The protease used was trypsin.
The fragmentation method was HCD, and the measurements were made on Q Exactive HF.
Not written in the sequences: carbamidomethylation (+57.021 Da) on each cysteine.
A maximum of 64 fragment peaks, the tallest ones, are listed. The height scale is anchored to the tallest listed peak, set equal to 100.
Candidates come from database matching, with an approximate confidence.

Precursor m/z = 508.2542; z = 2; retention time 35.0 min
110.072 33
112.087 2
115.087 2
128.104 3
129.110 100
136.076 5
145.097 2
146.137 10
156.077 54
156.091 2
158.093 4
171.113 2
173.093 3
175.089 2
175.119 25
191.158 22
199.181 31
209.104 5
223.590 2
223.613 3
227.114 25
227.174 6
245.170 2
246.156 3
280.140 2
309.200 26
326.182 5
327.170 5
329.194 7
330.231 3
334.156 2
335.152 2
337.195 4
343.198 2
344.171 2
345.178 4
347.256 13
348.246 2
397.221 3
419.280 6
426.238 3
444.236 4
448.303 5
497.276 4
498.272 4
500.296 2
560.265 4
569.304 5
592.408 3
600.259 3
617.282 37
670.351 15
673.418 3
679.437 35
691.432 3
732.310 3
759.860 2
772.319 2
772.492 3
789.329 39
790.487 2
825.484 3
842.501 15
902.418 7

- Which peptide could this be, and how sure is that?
  IIGDGPQCR (99%)

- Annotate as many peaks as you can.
  112.09 -> imm. R-NH3; 158.09 -> y1-NH3; 175.12 -> y1; 199.18 -> a2; 227.17 -> b2; 335.15 -> y2; 560.27 -> y4; 600.26 -> y5-NH3; 617.28 -> y5; 732.31 -> y6; 772.32 -> y7-NH3; 789.33 -> y7; 902.42 -> y8

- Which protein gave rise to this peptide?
  Importin subunit alpha-3 (KPNA4, O00629), residues 184 to 192; number of other genes with the same peptide: 1.